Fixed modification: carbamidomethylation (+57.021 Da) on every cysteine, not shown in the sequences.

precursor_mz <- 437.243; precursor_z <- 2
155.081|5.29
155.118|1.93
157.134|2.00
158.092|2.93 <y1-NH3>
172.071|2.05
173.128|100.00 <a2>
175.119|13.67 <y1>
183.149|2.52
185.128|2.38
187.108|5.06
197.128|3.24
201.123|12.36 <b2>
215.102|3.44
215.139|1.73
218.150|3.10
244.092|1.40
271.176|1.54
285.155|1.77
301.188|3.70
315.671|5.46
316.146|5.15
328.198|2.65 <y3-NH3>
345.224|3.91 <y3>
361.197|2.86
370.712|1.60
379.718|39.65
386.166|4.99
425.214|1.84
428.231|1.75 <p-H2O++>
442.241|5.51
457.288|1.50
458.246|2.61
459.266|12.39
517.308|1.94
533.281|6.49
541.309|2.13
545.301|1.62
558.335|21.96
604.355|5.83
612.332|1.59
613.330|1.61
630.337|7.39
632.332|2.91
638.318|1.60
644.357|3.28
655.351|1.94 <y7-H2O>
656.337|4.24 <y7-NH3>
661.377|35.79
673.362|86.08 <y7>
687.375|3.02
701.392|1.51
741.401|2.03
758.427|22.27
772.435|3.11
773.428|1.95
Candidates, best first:
* SIGSPSAVR, probability 75%
Probable second peptide in the scan: IPGFRPGK [z=2] - y3 301.188, y4 457.288, y5 604.355, y6 661.377, y7 758.427

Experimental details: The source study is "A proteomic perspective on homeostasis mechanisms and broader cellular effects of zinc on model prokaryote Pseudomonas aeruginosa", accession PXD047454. Organism of origin: Pseudomonas aeruginosa PAO1. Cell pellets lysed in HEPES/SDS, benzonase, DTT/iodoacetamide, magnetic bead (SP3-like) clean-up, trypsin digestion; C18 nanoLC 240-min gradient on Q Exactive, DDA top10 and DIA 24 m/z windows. Sample details: material: cells; medium: M9 minimal medium; time: 16 h (mid-log phase). Protein cleavage by trypsin. Run on Q Exactive.